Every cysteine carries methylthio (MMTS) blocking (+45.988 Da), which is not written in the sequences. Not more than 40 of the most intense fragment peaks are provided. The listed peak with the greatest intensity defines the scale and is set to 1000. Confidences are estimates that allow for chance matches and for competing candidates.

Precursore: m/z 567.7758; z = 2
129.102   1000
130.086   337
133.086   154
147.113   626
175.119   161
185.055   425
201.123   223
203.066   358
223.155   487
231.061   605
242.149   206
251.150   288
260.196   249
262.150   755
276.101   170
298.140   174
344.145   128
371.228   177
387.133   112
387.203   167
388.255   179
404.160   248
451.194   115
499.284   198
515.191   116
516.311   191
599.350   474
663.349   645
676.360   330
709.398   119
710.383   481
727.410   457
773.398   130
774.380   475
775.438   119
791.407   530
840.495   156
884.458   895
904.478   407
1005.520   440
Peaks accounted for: 147.113 [y1] | 260.196 [y2] | 388.255 [y3] | 516.311 [y4] | 663.349 [y5] | 791.407 [y6] | 231.061 [b2] | 344.145 [b3] | 129.102 [y1-H2O] | 130.086 [y1-NH3] | 371.228 [y3-NH3] | 499.284 [y4-NH3] | 599.350 [y5-CH4SO] | 727.410 [y6-CH4SO] | 774.380 [y6-NH3] | 840.495 [y7-CH4SO] | 203.066 [a2] | 404.160 [internal QM[Oxidation]Q]
Best hit: DDIQM[Oxidation]QQLK
How sure: 99%
Also possible: none close
Modified residues: oxidation on M5 | Elemental formula: C46H79N13O18S | Calculated monoisotopic mass: 1133.5387 Da | Share of listed intensity explained: 52% | Backbone bonds with an ion: 7 of 8 | Observed mass: 1133.537 Da | Residues the ladder does not order: none

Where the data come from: Organism of origin: Marchantia polymorpha. Digested with trypsin. The instrument was Orbitrap Exploris 480, and the fragmentation method was HCD.